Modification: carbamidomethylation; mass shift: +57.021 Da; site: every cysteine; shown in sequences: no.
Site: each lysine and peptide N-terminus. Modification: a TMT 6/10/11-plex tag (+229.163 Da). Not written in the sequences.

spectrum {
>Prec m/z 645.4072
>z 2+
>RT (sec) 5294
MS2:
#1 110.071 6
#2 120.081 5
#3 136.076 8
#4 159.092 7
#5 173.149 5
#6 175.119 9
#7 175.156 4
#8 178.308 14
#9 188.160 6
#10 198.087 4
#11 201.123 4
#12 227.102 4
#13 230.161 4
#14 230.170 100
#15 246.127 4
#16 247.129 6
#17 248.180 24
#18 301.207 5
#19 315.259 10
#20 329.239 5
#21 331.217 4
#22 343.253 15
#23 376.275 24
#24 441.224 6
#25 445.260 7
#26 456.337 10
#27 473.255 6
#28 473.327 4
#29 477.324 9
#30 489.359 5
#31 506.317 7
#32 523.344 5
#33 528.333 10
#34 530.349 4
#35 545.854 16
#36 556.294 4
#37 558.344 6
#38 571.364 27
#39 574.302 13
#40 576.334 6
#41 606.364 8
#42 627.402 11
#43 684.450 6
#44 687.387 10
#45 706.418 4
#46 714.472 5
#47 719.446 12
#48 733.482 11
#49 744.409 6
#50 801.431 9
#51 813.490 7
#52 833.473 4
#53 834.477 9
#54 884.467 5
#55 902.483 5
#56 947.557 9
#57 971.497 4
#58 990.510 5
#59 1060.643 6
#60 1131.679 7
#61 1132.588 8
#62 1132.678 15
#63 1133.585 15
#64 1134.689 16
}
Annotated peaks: 376.275 y1+ +K, 477.324 y2+ +T, 606.364 y3+ +E, 719.446 y4+ +I, 834.477 y5+ +D, 947.557 y6+ +L, 343.253 b1+ +L, 456.337 b2+ +L, 571.364 b3+ +D, 684.450 b4+ +I, 813.490 b5+ +E, 315.259 a1+, 230.170 whole tag
Sequences that fit:
1. LLDIETK - strong, 95%
Modifications: only the fixed ones
Formula: C53[13C]8H106N10[15N]2O17
Source protein: Epidermal growth factor receptor kinase substrate 8-like protein 3 (Eps8l3, Q91WL0)
Species: Mus musculus
Observed mass: 1288.800 Da
Termini: one end was not made by the enzyme
Order not shown by the fragments: none

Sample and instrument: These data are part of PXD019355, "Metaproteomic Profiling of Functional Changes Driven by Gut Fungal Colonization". Sample: Mus musculus. Sample conditions: material: jejunal tissue. Protease for the digest: trypsin. Peptides were fragmented with HCD and the spectra were recorded on Orbitrap Fusion Lumos.